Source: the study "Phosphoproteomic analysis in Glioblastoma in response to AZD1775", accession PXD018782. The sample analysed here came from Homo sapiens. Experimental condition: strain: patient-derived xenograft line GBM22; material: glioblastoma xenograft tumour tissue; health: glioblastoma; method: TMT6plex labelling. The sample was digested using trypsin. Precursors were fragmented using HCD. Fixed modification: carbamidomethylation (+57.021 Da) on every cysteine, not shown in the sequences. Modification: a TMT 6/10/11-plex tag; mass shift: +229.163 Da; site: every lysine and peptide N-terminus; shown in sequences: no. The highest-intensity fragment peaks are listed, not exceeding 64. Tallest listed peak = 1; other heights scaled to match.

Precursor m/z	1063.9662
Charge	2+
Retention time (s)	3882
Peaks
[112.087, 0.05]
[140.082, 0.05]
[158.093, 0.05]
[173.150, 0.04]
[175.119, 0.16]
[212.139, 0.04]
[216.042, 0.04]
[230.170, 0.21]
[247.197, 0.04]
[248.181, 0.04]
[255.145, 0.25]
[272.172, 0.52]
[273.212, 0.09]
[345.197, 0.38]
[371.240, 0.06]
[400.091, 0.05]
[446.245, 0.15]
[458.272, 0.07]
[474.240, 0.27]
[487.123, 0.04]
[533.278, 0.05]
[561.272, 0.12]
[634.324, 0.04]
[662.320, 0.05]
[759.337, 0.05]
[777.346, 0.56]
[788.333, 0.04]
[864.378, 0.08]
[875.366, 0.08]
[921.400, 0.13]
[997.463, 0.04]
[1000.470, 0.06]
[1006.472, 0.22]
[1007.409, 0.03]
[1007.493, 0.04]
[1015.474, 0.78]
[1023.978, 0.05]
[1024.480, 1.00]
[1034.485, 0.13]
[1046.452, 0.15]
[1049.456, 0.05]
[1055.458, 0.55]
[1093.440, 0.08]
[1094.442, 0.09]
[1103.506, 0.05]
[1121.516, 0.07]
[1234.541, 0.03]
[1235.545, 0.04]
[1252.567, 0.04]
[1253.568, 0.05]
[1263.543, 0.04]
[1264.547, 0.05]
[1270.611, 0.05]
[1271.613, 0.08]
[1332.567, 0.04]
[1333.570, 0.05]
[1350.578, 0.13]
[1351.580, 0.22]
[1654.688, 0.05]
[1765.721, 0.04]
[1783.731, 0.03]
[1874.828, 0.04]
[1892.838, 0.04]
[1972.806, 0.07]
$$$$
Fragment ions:
  175.119 y1
  272.172 y2
  371.240 y3
  458.272 y4
  788.333 y6
  875.366 y7
  1093.440 y9
  1263.543 y11
  1350.578 y12
  345.197 b1
  474.240 b2
  561.272 b3
  662.320 b4
  777.346 b5
  864.378 b6
  921.400 b7
  1034.485 b8
  1121.516 b9
  1252.567 b10
  158.093 y1-NH3
  255.145 y2-NH3
  1332.567 y12-H2O
  759.337 b5-H2O
  1103.506 b9-H2O
  1234.541 b10-H2O
  446.245 a2
  533.278 a3
  634.324 a4
  1055.458 prec-NH3 2+
  112.087 immonium R-NH3
  216.042 immonium Y(ph)
  230.170 whole tag
  1094.442 y9 13C
  1235.545 b10-H2O 13C
  1253.568 b10 13C
  1264.547 y11 13C
  1333.570 y12-H2O 13C
  1351.580 y12 13C
Candidate: DESTDSGLSMSSY(ph)SVPR
Estimated confidence: 0.99
PTMs: phosphorylation on Y13; Theoretical neutral mass: 2125.9078 Da; Mass error: +4.7 ppm; Backbone bonds with an ion: 15 of 16; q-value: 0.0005; Protein match: Transcriptional coactivator YAP1 (YAP1, P46937); Residues: 395-411; Taxon: Homo sapiens; Observed mass: 2125.918 Da; Order not fixed by the main ion series: S12-Y13